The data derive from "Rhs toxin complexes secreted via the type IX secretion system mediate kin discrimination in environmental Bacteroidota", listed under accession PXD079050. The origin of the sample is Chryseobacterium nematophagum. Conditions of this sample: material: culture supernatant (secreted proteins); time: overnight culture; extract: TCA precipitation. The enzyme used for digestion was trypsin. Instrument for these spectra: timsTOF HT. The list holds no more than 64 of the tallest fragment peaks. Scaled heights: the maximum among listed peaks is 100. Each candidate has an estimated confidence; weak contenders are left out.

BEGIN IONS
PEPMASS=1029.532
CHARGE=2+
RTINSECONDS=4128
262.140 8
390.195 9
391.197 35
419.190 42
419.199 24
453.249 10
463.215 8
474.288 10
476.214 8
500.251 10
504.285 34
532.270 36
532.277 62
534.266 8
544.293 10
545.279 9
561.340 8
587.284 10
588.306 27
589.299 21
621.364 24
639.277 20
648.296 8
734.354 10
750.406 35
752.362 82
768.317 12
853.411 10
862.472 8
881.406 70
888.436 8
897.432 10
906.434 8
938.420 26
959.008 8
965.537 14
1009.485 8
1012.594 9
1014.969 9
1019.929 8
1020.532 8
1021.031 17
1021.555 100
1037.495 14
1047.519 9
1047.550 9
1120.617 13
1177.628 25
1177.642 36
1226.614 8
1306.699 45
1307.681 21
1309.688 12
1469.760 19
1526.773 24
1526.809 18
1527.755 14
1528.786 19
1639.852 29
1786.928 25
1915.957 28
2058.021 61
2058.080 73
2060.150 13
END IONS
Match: AAEFIGYEGVGTIEFLVDK, probability 99%
Modified residues: none | Chemical formula: C96H144N20O30 | Theoretical neutral mass: 2057.0357 Da | Intensity explained: 58% | Bonds covered: 13 of 18 | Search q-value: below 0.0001 | Measured neutral mass: 2057.049 Da | Residues the ladder does not order: G11-I13, L16-V17, D18-K19
Labelled peaks: 1021.555 (y9+) | 752.362 (b7+) | 881.406 (b8+) | 532.277 (b5+) | 1306.699 (y12+) | 419.190 (b4+) | 1177.642 (y11+) | 750.406 (y6+) | 391.197 (a4+) | 504.285 (a5+) | 1639.852 (y15+) | 1915.957 (y17+) | 938.420 (b9+) | 1786.928 (y16+) | 621.364 (y5+) | 1526.773 (y14+) | 589.299 (b6+) | 1469.760 (y13+) | 1021.031 (p-NH3++) | 1037.495 (b10+) | 1120.617 (y10+) | 734.354 (b7-H2O+) | 474.288 (y4+) | 853.411 (a8+) | 262.140 (y2+) | 1020.532 (p-H2O++)